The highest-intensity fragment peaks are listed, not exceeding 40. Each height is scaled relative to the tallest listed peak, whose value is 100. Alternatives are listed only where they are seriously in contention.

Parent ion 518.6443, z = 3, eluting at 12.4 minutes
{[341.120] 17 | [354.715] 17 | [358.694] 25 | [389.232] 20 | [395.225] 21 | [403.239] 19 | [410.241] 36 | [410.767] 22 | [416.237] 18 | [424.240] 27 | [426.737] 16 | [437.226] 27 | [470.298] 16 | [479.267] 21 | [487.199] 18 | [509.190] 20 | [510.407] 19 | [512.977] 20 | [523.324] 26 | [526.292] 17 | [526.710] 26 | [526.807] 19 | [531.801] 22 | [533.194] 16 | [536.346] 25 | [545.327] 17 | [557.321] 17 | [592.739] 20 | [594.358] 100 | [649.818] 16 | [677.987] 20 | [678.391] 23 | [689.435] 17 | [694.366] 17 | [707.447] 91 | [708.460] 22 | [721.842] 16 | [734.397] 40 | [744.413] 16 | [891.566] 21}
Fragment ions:
395.225 → y3 +TFK
523.324 → y4 +K
594.358 → y5 +A
707.447 → y6 +I
410.767 → y7^2 +I
891.566 → y8 +A
545.327 → y10^2 +PT
734.397 → b7
424.240 → b8^2 +I
689.435 → y6-H2O
358.694 → b7-H2O^2
512.977 → precursor-NH3^3
Matches: {"AKHQPTAIIAKTFK": 0.99}
Formula: C72H120N20O18 | Monoisotopic mass: 1552.9089 Da | Precursor error: +1.4 ppm | Explained intensity: 43% | Source protein: Transketolase (Tkt, P40142) | Location: 231-244 | Taxon: Mus musculus

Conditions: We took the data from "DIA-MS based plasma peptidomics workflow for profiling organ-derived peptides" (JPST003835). The biological source of the sample is Mus musculus. Sample details: material: kidney; extract: endogenous peptide extract. The peptides were measured without protease digestion. Acquisition instrument: timsTOF HT.